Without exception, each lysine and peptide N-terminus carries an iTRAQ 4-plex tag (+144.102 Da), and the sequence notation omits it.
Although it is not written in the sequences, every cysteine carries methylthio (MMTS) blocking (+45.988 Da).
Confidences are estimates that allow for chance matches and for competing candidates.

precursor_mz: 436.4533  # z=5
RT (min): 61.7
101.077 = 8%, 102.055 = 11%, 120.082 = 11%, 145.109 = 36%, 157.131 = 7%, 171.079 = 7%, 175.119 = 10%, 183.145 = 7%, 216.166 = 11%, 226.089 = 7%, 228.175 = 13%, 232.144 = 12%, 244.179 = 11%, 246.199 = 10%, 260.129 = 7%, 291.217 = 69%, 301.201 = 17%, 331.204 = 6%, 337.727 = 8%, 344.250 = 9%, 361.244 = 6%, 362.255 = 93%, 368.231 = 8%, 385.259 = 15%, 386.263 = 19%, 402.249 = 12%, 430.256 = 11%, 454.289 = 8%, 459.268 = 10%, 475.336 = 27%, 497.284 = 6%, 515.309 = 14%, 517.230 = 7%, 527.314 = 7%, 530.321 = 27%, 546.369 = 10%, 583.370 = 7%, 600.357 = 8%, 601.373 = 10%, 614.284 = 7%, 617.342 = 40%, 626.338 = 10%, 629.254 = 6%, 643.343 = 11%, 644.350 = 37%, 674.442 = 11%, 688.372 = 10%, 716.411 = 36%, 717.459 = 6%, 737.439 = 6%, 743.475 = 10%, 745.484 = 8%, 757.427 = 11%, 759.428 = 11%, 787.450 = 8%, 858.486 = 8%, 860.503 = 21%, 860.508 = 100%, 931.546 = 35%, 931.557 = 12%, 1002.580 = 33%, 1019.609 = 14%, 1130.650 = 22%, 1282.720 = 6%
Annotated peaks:
102.055,imm E
145.109,whole tag
244.179,b1
291.217,y1
331.204,b2
337.727,b4(2+)
362.255,y2
402.249,b3
459.268,int KAD
475.336,y3
546.369,y4
674.442,b4
745.484,b5
860.503,y7
860.508,b6
931.546,b7
1002.580,b8
1130.650,b9
Proposed sequence: VSAKADAAQSTANEALAK - confident
Mods: only the fixed ones | Chemical formula: C84[13C]9H160N25[15N]3O31 | Precursor mass error: +13.0 ppm | Backbone bonds with an ion: 14 of 17 | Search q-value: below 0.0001 | Protein's organism: Acidithiobacillus ferrooxidans | Measured neutral mass: 2177.230 Da | Residues whose order the peaks leave open: S10-T11, A12-E14

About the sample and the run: This sample is of Acidithiobacillus ferrooxidans ATCC 53993 origin. Experimental condition: strain: ATCC 53993; material: cells; itraq mix: control (114), adapted to 100 mM CdSO4 (115), 60 min shock in 75 mM CdSO4 (116). The digesting enzyme was trypsin. The instrument used was TripleTOF 5600.